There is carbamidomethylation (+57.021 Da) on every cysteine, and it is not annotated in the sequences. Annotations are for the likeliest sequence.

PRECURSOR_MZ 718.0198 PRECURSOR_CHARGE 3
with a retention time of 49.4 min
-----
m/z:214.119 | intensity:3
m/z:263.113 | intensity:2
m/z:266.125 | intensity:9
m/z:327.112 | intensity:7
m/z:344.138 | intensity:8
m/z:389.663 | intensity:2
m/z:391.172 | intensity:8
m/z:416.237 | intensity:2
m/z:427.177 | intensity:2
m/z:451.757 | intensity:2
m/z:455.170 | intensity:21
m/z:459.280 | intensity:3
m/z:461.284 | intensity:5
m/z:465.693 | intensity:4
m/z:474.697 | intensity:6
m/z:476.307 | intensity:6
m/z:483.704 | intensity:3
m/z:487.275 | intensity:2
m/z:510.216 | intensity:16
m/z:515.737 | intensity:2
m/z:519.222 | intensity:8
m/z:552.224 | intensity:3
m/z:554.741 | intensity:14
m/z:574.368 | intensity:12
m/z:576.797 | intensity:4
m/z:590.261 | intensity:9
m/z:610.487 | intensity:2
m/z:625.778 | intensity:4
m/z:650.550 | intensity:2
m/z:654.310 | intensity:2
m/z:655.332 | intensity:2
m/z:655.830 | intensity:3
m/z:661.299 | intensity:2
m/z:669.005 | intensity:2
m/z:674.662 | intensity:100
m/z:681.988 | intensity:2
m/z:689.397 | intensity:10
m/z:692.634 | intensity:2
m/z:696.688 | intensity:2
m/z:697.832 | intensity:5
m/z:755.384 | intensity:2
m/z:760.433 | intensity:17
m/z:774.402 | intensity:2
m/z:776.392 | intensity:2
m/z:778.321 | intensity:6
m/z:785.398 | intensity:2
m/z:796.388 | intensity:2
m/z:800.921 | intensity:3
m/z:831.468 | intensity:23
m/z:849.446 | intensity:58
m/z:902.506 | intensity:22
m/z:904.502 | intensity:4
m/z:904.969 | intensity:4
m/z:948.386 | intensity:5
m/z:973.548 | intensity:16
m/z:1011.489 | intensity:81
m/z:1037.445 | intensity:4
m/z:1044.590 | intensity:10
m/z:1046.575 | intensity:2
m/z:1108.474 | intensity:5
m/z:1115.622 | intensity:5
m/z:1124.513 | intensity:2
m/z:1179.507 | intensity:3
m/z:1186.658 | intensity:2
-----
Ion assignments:
int. AAA: 214.119
b2-CH4SO: 263.113
int. HQ: 266.125
b2: 327.112
b6++: 389.663
b3-CH4SO: 391.172
y8++: 416.237
a3: 427.177
y9++: 451.757
b3: 455.170
y4: 461.284
b8-H2O++: 474.697
b8++: 483.704
y10++: 487.275
b9-H2O++: 510.216
b9++: 519.222
b4: 552.224
b10++: 554.741
y5: 574.368
b11++: 590.261
b12++: 625.778
b13++: 661.299
y6: 689.397
p-CH4SO+++: 696.688
y7: 760.433
b6: 778.321
y17++: 800.921
y8: 831.468
y18++: 849.446
y9: 902.506
y19-NH3++: 904.969
b8-H2O: 948.386
y10: 973.548
b9: 1037.445
y11: 1044.590
b10: 1108.474
y12: 1115.622
b11: 1179.507
y13: 1186.658
Candidate sequences:
  (+42.01)-M(+15.99)HQPPESTAAAAAAADISARK (almost certain)
Modifications: acetylation on the N-terminus and oxidation on M1 | Formula: C89H146N28O32S | Theoretical neutral mass: 2151.0379 Da | Explained intensity: 58% | Bonds covered: 14 of 20 | From protein: TSC22 domain family protein 1 (TSC22D1, Q15714) | Location: 1-21 | Taxon: Homo sapiens | Order taken from the database: M1-H2, P5-E6, S7-T8, S18-K21

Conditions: Biological source: Homo sapiens. Experimental condition: strain: U2OS; extract: His10-SUMO-2 conjugate purification (denaturing). Digestion protease: trypsin. The fragmentation method was HCD.